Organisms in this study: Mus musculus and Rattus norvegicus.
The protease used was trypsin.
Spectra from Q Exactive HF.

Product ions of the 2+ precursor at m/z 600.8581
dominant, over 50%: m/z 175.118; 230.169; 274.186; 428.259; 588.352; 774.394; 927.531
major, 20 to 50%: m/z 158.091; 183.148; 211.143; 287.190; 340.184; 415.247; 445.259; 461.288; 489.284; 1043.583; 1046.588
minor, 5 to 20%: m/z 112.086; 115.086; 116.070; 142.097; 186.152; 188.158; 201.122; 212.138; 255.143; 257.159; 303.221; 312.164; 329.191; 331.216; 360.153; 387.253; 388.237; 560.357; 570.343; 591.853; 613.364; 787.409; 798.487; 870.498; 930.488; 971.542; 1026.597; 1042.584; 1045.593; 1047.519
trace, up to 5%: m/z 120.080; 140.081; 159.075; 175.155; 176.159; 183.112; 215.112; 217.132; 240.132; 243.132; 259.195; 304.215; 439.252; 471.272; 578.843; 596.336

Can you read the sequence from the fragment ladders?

The uncharged mass of the precursor at m/z 600.8581 (2+) is 1199.702 Da.

Reading the y ions from the C-terminus, with water plus a proton (19.018) as the start:
y1 175.118: +156.100 = R
y2 274.186: +99.068 = V
y? 613.364: +339.178 = a gap (residues unknown)
y? 870.498: +257.134 = a gap consistent with A + W, or R + T
What is left from the last y ion to MH+: 330.21 = T with the terminal +229.16

With a proton (1.007) as the starting point, the b ladder from the N-terminus reads:
b1 331.216: +330.209 = T with the terminal +229.16
b2 388.237: +57.021 = G
b3 489.284: +101.047 = T
b4 588.352: +99.068 = V
b6 798.487: +210.135 = a gap consistent with L/I + P
b7 927.531: +129.044 = E
b8 1026.597: +99.066 = V
(MH+ - H2O) less the final b ion: 156.10 = R

These singly charged ions give only part of the sequence: [+229.1629]-TGTV<210.135>EVR.

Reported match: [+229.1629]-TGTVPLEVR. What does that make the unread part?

- PL: calculated 210.137, observed 210.135
Whole peptide: calculated 1199.708 Da, measured 1199.702.

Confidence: 99%
Annotation:
immonium R-NH3	112.086
y1-NH3	158.091
GT internal	159.075
y1	175.118
TV-H2O internal	183.112
PL-CO internal	183.148
TV internal	201.122
PL internal	211.143
cleaved tag	230.169
LE internal	243.132
y2-NH3	257.159
y2	274.186
a1	303.221
b1	331.216
PLE internal	340.184
b2	388.237
VPLE internal	439.252
a3	461.288
b3-H2O	471.272
b3	489.284
a4	560.357
b4-H2O	570.343
b4	588.352
prec-H2O^2	591.853
y5-NH3	596.336
y5	613.364
b6	798.487
y8	870.498
b7	927.531
b8	1026.597
Further peaks fit a co-eluting peptide: [+229.1629]-GQPFDVGPR/2 at m/z 601.33, with y3 329.191, b2 415.247, y4 428.259, b5 774.394, y7 787.409, b7 930.488